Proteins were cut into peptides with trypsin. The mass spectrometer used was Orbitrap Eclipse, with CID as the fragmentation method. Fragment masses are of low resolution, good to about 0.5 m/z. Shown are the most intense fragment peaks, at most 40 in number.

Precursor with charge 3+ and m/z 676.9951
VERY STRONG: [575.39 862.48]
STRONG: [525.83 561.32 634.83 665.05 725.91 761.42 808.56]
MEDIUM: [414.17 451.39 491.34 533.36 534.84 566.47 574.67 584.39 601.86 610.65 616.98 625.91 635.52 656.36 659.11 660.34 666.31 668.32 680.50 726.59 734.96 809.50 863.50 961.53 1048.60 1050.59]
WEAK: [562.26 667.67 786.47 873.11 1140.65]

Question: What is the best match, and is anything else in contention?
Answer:
#1 (+304.21)-EVFEDGSVTSLFEEH | firm

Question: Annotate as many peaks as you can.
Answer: y(3) 414.17, b(6)^2 491.34, b(7)-18^2 525.83, b(2) 533.36, b(7)^2 534.84, y(4) 561.32, y(4)+i 562.26, b(8)-18^2 575.39, b(8)^2 584.39, y(11)-18^2 601.86, y(11)^2 610.65, b(9)-18^2 625.91, b(9)^2 634.83, y(5)-18 656.36, y(12)-18^2 666.31, b(3) 680.50, b(11)-18^2 725.91, b(11)^2 734.96, y(6) 761.42, b(12)^2 808.56, y(7) 862.48, y(7)+i 863.50, b(13)^2 873.11, y(8) 961.53, y(9) 1048.60, b(7)-18 1050.59